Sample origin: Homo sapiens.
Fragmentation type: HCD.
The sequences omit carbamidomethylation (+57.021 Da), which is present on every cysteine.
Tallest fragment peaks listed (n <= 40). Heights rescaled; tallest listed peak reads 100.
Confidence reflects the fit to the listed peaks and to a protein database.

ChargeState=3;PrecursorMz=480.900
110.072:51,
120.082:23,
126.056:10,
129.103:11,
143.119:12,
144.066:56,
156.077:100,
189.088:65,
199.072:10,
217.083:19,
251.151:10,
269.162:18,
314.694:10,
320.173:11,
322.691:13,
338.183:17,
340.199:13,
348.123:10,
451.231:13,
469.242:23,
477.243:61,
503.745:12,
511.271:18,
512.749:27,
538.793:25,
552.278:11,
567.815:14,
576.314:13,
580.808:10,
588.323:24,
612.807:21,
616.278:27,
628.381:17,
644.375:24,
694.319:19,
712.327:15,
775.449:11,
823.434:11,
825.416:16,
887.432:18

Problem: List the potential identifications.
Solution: DTSLHSALM(ox)EAIH (almost certain, 99%)

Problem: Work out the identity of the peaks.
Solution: y1 at 156.077; y2 at 269.162; y3 at 340.199; y4 at 469.242; y5 at 616.278; y8 at 887.432; y9++ at 512.749; y11++ at 612.807; b2 at 217.083; b7 at 712.327; b8 at 825.416; y2-H2O at 251.151; y4-H2O at 451.231; y5-CH4SO at 552.278; y8-CH4SO at 823.434; y9-H2O++ at 503.745; y11-CH4SO++ at 580.808; b2-H2O at 199.072; b7-H2O at 694.319; a2 at 189.088; int SLH-H2O at 320.173; int SLH at 338.183; int M(ox)EA at 348.123; imm H at 110.072

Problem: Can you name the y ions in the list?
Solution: y1, y2, y3, y4, y5, y8, y9 and y11.